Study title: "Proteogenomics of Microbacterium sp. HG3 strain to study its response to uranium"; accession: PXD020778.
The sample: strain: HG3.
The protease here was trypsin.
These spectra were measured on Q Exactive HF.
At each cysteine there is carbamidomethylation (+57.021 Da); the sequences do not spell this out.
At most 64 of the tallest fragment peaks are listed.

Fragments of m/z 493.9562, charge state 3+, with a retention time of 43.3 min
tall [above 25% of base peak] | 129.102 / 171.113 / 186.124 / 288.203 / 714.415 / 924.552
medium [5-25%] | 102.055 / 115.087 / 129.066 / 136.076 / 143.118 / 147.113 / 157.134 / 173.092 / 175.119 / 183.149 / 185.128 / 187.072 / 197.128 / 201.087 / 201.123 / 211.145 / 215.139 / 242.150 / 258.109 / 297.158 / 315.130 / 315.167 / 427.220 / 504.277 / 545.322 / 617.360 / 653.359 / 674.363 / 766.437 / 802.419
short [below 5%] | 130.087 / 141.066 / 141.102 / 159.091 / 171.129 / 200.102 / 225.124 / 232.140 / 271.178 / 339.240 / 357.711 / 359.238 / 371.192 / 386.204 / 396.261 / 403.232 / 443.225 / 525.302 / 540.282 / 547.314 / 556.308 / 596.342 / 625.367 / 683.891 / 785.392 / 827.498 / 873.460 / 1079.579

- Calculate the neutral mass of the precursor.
  Result 1478.847 Da; calc: (m/z − 1.00728) × 3.

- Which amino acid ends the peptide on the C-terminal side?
  R, that is, arginine.

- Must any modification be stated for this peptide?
  Modifications to report: none.

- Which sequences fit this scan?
  LGAEGKPLPITDLR (99%)

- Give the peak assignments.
  288.203	y2
924.552	y8
186.124	int GK
171.113	b2
714.415	y6
183.149	int PL-28
504.277	y4
175.119	y1
129.066	int GA
143.118	a2
197.128	int IT-18
617.360	y5
211.145	int PL
653.359	b7
102.055	immonium E
242.150	b3
297.158	int EGK-18
258.109	int GAE
427.220	int PITD
315.167	int EGK
215.139	int IT
201.087	int AE
315.130	int GAEG
187.072	int EG
173.092	int AE-28
403.232	y3
271.178	y2-17
625.367	a7
827.498	y7
371.192	b4
683.891	y13^2
396.261	int GKPL
386.204	y3-17
339.240	int KPL
556.308	b6
357.711	y6^2
Another precursor seems to contribute: LAQEWALR/2 at m/z 493.78, with b2 185.128, y3 359.238, y4 545.322, y5 674.363, y6 802.419, y7 873.460